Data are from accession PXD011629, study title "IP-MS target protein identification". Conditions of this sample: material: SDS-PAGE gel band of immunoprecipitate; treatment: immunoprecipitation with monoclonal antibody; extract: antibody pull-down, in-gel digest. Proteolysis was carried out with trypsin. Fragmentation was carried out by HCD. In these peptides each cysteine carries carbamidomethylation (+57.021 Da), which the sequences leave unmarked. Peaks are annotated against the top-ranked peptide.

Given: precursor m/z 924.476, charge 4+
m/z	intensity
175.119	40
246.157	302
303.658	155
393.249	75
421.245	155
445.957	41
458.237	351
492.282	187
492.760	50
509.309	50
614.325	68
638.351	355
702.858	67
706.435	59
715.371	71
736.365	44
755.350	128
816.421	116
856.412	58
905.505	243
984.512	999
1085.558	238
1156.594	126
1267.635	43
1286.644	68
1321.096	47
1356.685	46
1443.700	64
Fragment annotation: 175.119 (y1), 246.157 (y2), 458.237 (y4), 614.325 (y6), 715.371 (y7), 816.421 (y8), 984.512 (y10), 492.760 (y10²⁺), 1085.558 (y11), 1156.594 (y12), 1356.685 (y14), 1443.700 (y15), 638.351 (b6), 905.505 (b9), 1267.635 (y13-H2O), 1286.644 (y28-NH3²⁺), 421.245 (b4-H2O), 492.282 (b5-H2O), 509.309 (internal-PVLAQ)
Proposed sequence: EPVLAQPAVSNSGTAASSTSLVALSAEATPATTGVPDAR - probable
PTMs: none; Chemical formula: C156H260N44O59; Cleavages seen: 13 of 38; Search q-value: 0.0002; Source protein: Nuclear pore complex protein Nup214 (NUP214, P35658); Organism: Homo sapiens; Measured neutral mass: 3693.875 Da